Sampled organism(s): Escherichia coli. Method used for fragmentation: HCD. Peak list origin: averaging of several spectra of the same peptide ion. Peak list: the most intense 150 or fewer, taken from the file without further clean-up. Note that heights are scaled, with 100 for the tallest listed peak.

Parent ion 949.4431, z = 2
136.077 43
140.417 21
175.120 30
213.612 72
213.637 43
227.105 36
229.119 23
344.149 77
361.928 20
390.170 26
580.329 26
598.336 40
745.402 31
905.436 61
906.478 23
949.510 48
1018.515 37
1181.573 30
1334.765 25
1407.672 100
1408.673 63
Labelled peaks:
- 136.077: Imm-Y
- 175.120: y1
- 227.105: internal-PE
- 229.119: b2
- 344.149: b3
- 390.170: internal-PEY
- 580.329: y5-H2O
- 598.336: y5
- 745.402: y6
- 905.436: y7
- 1018.515: y8
- 1181.573: y9
- 1407.672: y11
- 1408.673: y11 13C
Likeliest peptide: LDDFPEYIC(+57.02)FPTPQR
Conf.: near certain
Other possibilities: none
Molecular formula: C87H124N20O26S | Monoisotopic mass: 1896.8716 Da | Bonds covered: 9 of 14 | From protein: DNA-3-methyladenine glycosylase 2 (alkA, P04395) | Species: Escherichia coli